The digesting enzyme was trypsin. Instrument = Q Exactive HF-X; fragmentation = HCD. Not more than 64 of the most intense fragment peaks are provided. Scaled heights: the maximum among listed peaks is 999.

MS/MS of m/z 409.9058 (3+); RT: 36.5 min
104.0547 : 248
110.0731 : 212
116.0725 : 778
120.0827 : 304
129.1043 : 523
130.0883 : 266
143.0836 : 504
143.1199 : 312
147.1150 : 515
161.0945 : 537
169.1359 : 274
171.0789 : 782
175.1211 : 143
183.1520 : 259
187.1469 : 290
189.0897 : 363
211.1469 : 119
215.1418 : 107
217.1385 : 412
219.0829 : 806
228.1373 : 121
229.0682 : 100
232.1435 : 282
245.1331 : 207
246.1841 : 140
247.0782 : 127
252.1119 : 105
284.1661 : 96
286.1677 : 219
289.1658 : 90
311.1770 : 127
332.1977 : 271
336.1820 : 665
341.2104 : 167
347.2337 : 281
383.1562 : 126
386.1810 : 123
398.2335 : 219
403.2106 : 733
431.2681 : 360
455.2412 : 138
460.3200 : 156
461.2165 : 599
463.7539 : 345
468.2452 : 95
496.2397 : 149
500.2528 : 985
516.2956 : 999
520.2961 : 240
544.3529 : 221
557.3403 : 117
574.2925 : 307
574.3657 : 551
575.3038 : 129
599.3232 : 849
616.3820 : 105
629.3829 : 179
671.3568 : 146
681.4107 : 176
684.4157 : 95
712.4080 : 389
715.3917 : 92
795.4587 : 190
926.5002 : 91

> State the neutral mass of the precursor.
1226.696 Da, the result of (m/z minus 1.00728) times 3.

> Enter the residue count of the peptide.
10 residues.

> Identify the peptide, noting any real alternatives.
LRDDVLLNNR [very strong]

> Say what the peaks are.
516.2956: y4
500.2528: b4
599.3232: b5
403.2106: y3
712.4080: b6
629.3829: y5
175.1211: y1
386.1810: y3-NH3
684.4157: a6
289.1658: y2
Likely co-fragmented peptide: STLMNHIVGQK [z=3] - y1 147.1150, b2 189.0897, y3 332.1977, y4 431.2681, y5 544.3529, y6 681.4107, y7 795.4587, y8 926.5002